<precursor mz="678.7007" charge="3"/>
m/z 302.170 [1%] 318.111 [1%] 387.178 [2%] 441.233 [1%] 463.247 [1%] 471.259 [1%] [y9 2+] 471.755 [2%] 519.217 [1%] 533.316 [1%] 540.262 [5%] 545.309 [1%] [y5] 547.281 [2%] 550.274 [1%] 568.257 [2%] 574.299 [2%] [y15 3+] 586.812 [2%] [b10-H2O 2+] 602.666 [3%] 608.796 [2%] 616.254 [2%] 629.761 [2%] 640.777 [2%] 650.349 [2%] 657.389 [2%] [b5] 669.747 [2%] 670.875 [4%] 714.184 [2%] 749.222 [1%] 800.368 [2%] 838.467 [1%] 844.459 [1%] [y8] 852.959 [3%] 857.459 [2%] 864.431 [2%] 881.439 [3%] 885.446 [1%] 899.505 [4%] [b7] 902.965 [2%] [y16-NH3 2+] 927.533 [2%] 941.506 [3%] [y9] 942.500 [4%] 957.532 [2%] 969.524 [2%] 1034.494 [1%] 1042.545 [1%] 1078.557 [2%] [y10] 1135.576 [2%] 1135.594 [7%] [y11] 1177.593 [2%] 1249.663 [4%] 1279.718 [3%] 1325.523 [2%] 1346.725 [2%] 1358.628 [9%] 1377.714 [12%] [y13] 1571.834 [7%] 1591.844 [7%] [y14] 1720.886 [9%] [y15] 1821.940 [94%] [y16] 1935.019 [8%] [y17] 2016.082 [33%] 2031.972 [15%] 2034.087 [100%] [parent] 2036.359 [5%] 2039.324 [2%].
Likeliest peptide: VLTEK[hydroxyisobutyryl]ELGHPEIGDAIAR
Est. probability: 0.90
PTMs: hydroxyisobutyrylation on K5; Elemental formula: C89H148N24O30; Theoretical neutral mass: 2033.0793 Da; Error: +0.5 ppm; Share of listed intensity explained: 62%; Cleavages seen: 10 of 17; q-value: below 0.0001; Order not shown by the fragments: E6-L7, E11-G13, D14-R18

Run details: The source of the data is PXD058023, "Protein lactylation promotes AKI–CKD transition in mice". Sample from Mus musculus. The sample: material: kidney. Enzymatic digestion was performed using trypsin. Note that the instrument was timsTOF Pro. Multiply charged fragments may be listed at their singly charged m/z, since the data were charge-deconvoluted.